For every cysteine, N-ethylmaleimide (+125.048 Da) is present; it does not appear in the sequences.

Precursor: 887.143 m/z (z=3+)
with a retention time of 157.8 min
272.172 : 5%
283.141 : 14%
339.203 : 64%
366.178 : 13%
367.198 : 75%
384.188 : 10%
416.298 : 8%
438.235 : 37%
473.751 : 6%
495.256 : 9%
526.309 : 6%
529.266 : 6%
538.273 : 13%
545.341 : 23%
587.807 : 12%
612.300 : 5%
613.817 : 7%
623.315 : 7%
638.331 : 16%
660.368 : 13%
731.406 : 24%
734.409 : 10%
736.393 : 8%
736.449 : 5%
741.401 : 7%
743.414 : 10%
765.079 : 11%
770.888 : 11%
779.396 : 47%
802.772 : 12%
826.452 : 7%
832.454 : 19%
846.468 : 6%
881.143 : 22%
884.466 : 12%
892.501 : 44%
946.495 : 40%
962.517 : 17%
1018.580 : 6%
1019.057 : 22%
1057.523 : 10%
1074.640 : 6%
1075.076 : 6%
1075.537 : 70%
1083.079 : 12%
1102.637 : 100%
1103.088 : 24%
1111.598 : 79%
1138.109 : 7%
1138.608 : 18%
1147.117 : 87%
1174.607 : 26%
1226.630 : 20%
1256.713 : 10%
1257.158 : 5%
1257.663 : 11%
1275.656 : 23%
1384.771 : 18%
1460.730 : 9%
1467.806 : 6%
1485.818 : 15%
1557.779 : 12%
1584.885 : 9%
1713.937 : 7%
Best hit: [-17.0265]-QAAIAGQLRPLPGQTVENTADELRK
Estimated probability: 0.99
Mods: cyclisation to pyroglutamate on the N-terminus | Observed mass: 2658.407 Da
Peak identities: {"b11": 1102.64, "y21(2+)": 1147.12, "y20(2+)": 1111.60, "b4": 367.20, "y9": 1075.54, "a4": 339.20, "y14(2+)": 779.40, "b9": 892.50, "y8": 946.50, "b5": 438.24, "y10": 1174.61, "y6": 731.41, "y20-NH3(2+)": 1103.09, "y4": 545.34, "y11": 1275.66, "prec-H2O(3+)": 881.14, "y18(2+)": 1019.06, "y7": 832.45, "b14": 1384.77, "y21-NH3(2+)": 1138.61, "y17(2+)": 962.52, "y11(2+)": 638.33, "b15": 1485.82, "int. PGQ": 283.14, "y5": 660.37, "y9(2+)": 538.27, "y14": 1557.78, "y19(2+)": 1083.08, "y22(3+)": 802.77, "y16(2+)": 884.47, "y10(2+)": 587.81, "b24(2+) M+1": 1257.66, "y14-NH3(2+)": 770.89, "b15(2+)": 743.41, "y9-H2O": 1057.52, "int. PGQT": 384.19, "b15-H2O(2+)": 734.41, "b13": 1256.71, "b6": 495.26, "b16": 1584.89, "y13": 1460.73, "y3": 416.30, "b8": 736.39, "y23(3+)": 826.45, "b17": 1713.94, "y21-H2O(2+)": 1138.11, "b7": 623.32, "y9-H2O(2+)": 529.27, "y8(2+)": 473.75, "a11": 1074.64, "b15-H2O": 1467.81, "int. PGQTVE": 612.30, "b24(2+)": 1257.16}

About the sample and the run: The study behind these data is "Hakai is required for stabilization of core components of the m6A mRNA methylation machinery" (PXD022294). The material is from Drosophila melanogaster. Sample conditions: strain: S2R+; material: cells; genotype: control knockdown (lacZ dsRNA). The proteins were cleaved with trypsin. MS2 spectra: HCD, acquired on Q Exactive Plus.